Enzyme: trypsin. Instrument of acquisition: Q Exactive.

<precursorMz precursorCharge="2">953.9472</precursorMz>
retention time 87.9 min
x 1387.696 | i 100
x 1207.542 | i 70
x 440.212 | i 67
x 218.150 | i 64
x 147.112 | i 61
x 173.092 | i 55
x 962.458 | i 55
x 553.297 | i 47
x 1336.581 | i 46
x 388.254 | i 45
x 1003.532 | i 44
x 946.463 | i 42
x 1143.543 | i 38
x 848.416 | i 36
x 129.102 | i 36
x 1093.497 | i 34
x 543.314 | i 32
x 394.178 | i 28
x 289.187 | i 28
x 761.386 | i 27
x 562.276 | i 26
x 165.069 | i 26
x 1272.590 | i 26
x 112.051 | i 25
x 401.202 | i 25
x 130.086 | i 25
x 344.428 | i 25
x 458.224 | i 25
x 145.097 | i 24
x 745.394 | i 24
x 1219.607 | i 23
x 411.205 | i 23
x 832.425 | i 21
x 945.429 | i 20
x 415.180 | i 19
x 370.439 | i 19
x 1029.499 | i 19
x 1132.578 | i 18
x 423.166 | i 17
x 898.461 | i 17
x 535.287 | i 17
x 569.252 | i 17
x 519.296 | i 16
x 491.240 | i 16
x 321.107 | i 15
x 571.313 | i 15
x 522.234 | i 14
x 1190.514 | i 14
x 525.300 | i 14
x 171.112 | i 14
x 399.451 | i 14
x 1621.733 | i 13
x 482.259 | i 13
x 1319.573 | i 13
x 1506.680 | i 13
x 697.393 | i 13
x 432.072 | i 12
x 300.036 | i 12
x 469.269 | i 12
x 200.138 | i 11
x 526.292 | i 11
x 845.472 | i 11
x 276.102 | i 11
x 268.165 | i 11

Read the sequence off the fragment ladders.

The precursor's neutral mass is 1905.880 Da, given m/z 953.9472 and charge 2+.

In the y series, reading runs from the C-terminus and begins at water plus a proton (19.018):
y1 147.112: +128.094 = K
y2 218.150: +71.038 = A
y3 289.187: +71.037 = A
y4 388.254: +99.067 = V
y5 535.287: +147.033 = M(+15.99)
y7 761.386: +226.099 = a mass that would fit E + P
y8 848.416: +87.030 = S
y9 962.458: +114.042 = N
y10 1093.497: +131.039 = M
y11 1207.542: +114.045 = N
y12 1336.581: +129.039 = E
y14 1506.680: +170.099 = a mass that would fit A + V, or G + L/I
Remaining mass between the last y ion and MH+: 400.21 = residues left unassigned

b series | from N-terminus | start H+ (1.007):
b2 173.092: +172.085 = a mass that would fit A + T
b4 401.202: +228.110 = a mass that would fit D + L/I, or E + V, or M + P
b5 458.224: +57.022 = G
b6 571.313: +113.089 = L/I
b 945.429: +374.116 = residues left unassigned

That gives [172.085 Da][228.110 Da]GLENMNS[226.099 Da]M[Oxidation]VAAK; these steps do not settle the rest. Each L may be isoleucine.

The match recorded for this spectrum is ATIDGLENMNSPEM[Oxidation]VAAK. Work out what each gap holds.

AT weighs 172.085, for the gap of 172.085.
ID weighs 228.111, for the gap of 228.110.
PE weighs 226.095, for the gap of 226.099.
Total: 1905.881 Da calculated, 1905.880 Da from the precursor.

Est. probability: 95%
Assignments: 129.102 y1-H2O+, 130.086 y1-NH3+, 145.097 a2+, 147.112 y1+, 171.112 internal GL, 173.092 b2+, 200.138 y2-H2O+, 218.150 y2+, 268.165 b3-H2O+, 289.187 y3+, 388.254 y4+, 401.202 b4+, 415.180 internal DGLE, 440.212 b5-H2O+, 458.224 b5+, 535.287 y5+, 543.314 a6+, 553.297 b6-H2O+, 571.313 b6+, 761.386 y7+, 848.416 y8+, 898.461 y9-CH4SO+, 945.429 b9+, 962.458 y9+, 1029.499 y10-CH4SO+, 1093.497 y10+, 1143.543 y11-CH4SO+, 1190.514 y11-NH3+, 1207.542 y11+, 1272.590 y12-CH4SO+, 1319.573 y12-NH3+, 1336.581 y12+, 1506.680 y14+, 1621.733 y15+